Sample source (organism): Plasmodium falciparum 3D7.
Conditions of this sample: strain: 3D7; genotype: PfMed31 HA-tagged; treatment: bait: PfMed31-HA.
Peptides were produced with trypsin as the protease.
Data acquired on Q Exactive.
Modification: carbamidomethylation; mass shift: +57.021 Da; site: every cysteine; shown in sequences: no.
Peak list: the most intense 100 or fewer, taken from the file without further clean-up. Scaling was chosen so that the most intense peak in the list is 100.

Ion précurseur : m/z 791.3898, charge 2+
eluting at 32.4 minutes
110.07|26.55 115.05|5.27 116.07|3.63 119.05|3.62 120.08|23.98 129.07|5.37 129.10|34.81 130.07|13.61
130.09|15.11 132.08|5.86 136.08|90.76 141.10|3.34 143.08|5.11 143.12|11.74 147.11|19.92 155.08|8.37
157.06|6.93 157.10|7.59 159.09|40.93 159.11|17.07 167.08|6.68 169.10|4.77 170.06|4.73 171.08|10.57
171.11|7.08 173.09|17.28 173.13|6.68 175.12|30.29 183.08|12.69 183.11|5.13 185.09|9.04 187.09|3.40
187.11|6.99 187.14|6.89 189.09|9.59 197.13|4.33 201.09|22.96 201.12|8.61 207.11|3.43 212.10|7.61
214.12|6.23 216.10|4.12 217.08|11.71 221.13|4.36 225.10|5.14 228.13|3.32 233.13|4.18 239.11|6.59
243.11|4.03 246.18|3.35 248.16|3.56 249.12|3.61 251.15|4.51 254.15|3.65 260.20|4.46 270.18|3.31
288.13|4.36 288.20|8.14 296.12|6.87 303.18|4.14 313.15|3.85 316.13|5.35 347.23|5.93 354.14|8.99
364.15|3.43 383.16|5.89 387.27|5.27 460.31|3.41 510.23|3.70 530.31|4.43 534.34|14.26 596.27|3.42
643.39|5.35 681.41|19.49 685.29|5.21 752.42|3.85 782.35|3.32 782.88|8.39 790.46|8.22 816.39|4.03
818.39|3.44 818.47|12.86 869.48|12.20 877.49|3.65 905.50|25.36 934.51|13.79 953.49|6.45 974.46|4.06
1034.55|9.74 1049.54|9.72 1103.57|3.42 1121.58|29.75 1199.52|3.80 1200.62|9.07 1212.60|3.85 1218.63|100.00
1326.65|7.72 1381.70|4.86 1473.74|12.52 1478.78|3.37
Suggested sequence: EAYPSESHFFVLR
Reliability: confident, 99%
PTMs: none
Formula: C74H104N18O21
Calculated monoisotopic mass: 1580.7623 Da
Precursor error: +1.7 ppm
Bond coverage: 11 of 12
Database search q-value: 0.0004
Precursor neutral mass: 1580.765 Da
Annotated peaks: 175.12 -> y(1) +R | 288.20 -> y(2) +L | 387.27 -> y(3) +V | 534.34 -> y(4) +F | 681.41 -> y(5) +F | 818.47 -> y(6) +H | 905.50 -> y(7) +S | 1034.55 -> y(8) +E | 1121.58 -> y(9) +S | 1218.63 -> y(10) +P | 1381.70 -> y(11) +Y | 201.09 -> b(2) +EA | 364.15 -> b(3) +Y | 1103.57 -> y(9)-H2O | 1200.62 -> y(10)-H2O | 183.08 -> b(2)-H2O | 173.09 -> a(2) | 782.88 -> prec-NH3²⁺ | 157.10 -> internal-PS-CO | 167.08 -> internal-PS-H2O | 185.09 -> internal-PS | 189.09 -> internal-SE-CO | 217.08 -> internal-SE | 225.10 -> internal-SH | 354.14 -> internal-ESH | 685.29 -> internal-PSESHF | 110.07 -> immonium H | 120.08 -> immonium F | 136.08 -> immonium Y